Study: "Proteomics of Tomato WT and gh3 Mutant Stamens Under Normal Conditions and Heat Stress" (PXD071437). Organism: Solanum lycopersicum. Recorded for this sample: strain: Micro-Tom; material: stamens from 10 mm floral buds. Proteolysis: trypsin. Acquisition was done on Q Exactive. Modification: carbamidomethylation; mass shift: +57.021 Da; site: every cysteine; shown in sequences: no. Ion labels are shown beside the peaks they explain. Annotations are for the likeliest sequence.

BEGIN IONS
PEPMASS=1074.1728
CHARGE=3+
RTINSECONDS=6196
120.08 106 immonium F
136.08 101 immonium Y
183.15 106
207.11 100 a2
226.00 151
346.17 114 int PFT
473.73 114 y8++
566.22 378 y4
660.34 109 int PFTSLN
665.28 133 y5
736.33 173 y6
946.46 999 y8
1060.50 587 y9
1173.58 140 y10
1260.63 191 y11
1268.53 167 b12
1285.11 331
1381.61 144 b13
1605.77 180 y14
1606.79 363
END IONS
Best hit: AYASSKDESAEELFSPFTSLNPLAVACCR, strong
Modified residues: only the fixed ones | Molecular formula: C139H214N36O48S2 | Calculated monoisotopic mass: 3219.4853 Da | Precursor mass error: +3.5 ppm | Cleavages seen: 10 of 28 | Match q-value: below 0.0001 | Precursor neutral mass: 3219.497 Da | Residues the ladder does not order: A1-E12, F14-S15, P16-T18, P22-L23, A26-R29